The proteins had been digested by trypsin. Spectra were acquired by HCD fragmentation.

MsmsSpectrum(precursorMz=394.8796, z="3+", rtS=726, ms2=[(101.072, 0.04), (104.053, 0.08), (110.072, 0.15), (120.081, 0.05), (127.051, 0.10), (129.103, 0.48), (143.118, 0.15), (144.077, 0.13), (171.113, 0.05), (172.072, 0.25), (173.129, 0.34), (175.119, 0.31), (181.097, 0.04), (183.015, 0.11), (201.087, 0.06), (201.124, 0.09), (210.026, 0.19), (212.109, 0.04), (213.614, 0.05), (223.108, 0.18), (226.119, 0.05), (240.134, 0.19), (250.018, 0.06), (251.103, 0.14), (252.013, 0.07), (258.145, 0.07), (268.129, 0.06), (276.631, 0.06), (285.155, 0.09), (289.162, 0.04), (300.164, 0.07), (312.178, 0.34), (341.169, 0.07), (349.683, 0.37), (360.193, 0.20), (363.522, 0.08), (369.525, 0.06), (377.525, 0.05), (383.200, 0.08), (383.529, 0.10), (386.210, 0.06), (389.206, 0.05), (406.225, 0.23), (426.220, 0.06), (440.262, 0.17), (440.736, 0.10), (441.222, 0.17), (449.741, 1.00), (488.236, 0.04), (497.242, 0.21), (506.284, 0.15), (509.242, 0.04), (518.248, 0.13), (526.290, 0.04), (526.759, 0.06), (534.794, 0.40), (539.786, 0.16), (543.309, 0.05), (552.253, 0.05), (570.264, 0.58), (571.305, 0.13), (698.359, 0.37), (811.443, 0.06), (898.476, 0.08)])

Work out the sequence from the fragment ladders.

Neutral precursor mass: 1181.617 Da, from m/z 394.8796 at charge 3+.

With water plus a proton (19.018) as the starting point, the y ladder from the C-terminus reads:
y1 175.119: +156.101 = R
y2 312.178: +137.059 = H
y3 441.222: +129.044 = E
y4 570.264: +129.042 = E
y5 698.359: +128.095 = K
y6 811.443: +113.084 = L/I
y7 898.476: +87.033 = S
How far from the last y ion to MH+? 284.15 = a gap consistent with Q + R

From the N-terminus, the b series, with one proton (1.007) as its origin:
b2 172.072: +171.065 = a gap consistent with G + N
b3 285.155: +113.083 = L/I

Partial sequence: [171.065 Da]LSLKEEHR. L stands for leucine or isoleucine, which have the same mass.

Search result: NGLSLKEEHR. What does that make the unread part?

171.065: NG, 171.064 by calculation
Total: 1181.615 Da calculated, 1181.617 Da from the precursor.

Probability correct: 99%
Fragment matches:
mz,ion
110.072,imm H
143.118,internal GL-CO
144.077,a2
171.113,internal GL
172.072,b2
173.129,internal LS-CO
175.119,y1
201.124,internal LS
212.109,y3-H2O++
240.134,internal KE-H2O
258.145,internal KE
268.129,b3-NH3
276.631,y4-H2O++
285.155,b3
300.164,y7+++
312.178,y2
341.169,y5-NH3++
349.683,y5++
389.206,precursor-NH3+++
406.225,y6++
440.736,y7-H2O++
441.222,y3
449.741,y7++
506.284,y8++
534.794,y9++
552.253,y4-H2O
570.264,y4
698.359,y5
811.443,y6
898.476,y7